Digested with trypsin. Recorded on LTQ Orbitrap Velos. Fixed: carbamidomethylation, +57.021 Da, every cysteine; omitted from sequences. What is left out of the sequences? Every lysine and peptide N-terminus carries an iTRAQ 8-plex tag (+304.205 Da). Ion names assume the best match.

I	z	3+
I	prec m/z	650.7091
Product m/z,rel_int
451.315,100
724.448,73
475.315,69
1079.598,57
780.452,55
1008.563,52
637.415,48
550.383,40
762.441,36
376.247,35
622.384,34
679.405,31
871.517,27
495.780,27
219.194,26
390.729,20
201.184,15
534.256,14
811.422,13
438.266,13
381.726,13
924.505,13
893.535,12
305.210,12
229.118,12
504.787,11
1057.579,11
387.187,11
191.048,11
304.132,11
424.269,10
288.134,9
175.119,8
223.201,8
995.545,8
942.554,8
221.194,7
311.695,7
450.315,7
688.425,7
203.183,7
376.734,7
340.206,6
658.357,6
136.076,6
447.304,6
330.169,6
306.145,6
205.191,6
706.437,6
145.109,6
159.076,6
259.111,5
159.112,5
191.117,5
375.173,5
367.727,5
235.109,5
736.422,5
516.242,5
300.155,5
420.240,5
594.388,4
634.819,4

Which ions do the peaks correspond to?
451.315 is y1, 724.448 is y4, 475.315 is b2, 1079.598 is b8, 780.452 is b5, 1008.563 is b7, 637.415 is y3, 550.383 is y2, 762.441 is b5-18, 376.247 is b1, 622.384 is b3, 679.405 is b4, 871.517 is y5, 893.535 is b6, 305.210 is whole tag, 229.118 is int(ID), 1057.579 is y7, 387.187 is int(GTID), 288.134 is int(FGT-18), 942.554 is y6, 306.145 is int(FGT), 706.437 is y4-18, 159.076 is int(GT), 235.109 is int(FS), 300.155 is int(IDA), 594.388 is a3

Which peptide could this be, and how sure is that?
- AVFGTIDAFSSVK [99%]

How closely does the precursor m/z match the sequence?
The mass error is -1.5 ppm, as the calculated m/z is 650.7101.